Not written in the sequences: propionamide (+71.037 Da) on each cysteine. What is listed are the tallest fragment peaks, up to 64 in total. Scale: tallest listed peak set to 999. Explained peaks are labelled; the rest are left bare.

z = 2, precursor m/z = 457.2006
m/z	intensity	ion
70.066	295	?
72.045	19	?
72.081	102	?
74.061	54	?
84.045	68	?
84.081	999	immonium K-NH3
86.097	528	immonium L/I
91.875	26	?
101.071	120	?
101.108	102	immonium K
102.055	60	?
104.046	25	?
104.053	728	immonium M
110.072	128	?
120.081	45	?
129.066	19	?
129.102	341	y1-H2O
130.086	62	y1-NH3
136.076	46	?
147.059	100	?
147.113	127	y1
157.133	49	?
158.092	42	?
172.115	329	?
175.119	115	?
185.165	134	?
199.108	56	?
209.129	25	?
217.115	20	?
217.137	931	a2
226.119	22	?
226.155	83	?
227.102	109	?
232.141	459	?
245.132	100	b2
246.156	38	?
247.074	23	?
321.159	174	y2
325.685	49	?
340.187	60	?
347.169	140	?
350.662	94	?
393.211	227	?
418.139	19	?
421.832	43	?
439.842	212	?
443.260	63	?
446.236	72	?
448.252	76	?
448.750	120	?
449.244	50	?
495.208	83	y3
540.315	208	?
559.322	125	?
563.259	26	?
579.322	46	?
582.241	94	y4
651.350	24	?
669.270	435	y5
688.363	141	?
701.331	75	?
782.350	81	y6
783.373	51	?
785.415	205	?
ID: MLSSCCK
Est. probability: 99%
Elemental formula: C35H64N10O12S3; Calculated mass: 912.3867 Da; Share of listed intensity explained: 50%; Bond coverage: 6 of 6; Protein match: Syntaxin-binding protein 1 (STXBP1, P61764); Location: 40-46; Neutral mass: 912.387 Da; Residues the ladder does not order: none

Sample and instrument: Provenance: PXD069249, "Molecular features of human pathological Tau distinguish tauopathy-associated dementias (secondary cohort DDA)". The material is from Homo sapiens. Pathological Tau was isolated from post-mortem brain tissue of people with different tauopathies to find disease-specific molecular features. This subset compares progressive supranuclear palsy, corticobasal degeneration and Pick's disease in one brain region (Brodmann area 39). Recorded for this sample: material: brain tissue, Brodmann area 39; extract: sarkosyl-insoluble fraction; clinical group: progressive supranuclear palsy. The protease used was trypsin. These are HCD spectra acquired on Q Exactive HF.